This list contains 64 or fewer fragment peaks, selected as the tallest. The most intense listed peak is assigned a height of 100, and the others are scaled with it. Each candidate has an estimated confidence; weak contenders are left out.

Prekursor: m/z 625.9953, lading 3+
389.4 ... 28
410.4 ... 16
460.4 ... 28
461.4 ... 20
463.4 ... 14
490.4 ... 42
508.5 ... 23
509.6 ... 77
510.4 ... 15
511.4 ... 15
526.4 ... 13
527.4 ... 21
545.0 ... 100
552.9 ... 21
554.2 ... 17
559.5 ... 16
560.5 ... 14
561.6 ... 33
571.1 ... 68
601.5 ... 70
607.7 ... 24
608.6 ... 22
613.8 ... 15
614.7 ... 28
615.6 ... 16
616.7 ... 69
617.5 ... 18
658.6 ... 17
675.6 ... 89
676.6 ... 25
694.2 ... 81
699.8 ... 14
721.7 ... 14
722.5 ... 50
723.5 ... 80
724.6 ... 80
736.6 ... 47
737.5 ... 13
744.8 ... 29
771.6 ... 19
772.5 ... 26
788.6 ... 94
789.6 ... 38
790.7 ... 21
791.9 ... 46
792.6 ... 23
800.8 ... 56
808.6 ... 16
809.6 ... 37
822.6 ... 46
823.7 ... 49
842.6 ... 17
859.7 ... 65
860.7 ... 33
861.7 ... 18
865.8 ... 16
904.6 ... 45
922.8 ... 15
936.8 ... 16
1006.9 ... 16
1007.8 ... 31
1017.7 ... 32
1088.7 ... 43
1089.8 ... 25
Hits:
* LYADDSAPALAINATIEK (confidence 0.99)
Modified residues: none
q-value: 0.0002
Measured neutral mass: 1874.964 Da
Peak identities: y3 389.4, b4 463.4, y4 490.4, b10^2+ 509.6, b11^2+ 545.0, y5 561.6, y11^2+ 571.1, b12^2+ 601.5, b13^2+ or y6-NH3 658.6, y6 675.6, y6 isotope 676.6, b14^2+ 694.2, b7 736.6, b7 isotope 737.5, b15^2+ 744.8, y7-NH3 771.6, y7 788.6, y7 isotope 789.6, y16^2+ 800.8, y8-NH3 842.6, y8 859.7, y8 isotope 860.7, b17^2+ 865.8, b9 904.6, b10 1017.7, b11 1088.7, b11 isotope 1089.8

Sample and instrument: The sample was sourced from Selaginella moellendorffii. Recorded for this sample: run type: fraction series; material: green tissue; extract: native protein extract, size exclusion chromatography; fraction: SEC fraction 23. The peptides result from digestion with trypsin. Run on Orbitrap Fusion Lumos. Low-resolution MS/MS; allow 0.5 m/z on fragment masses.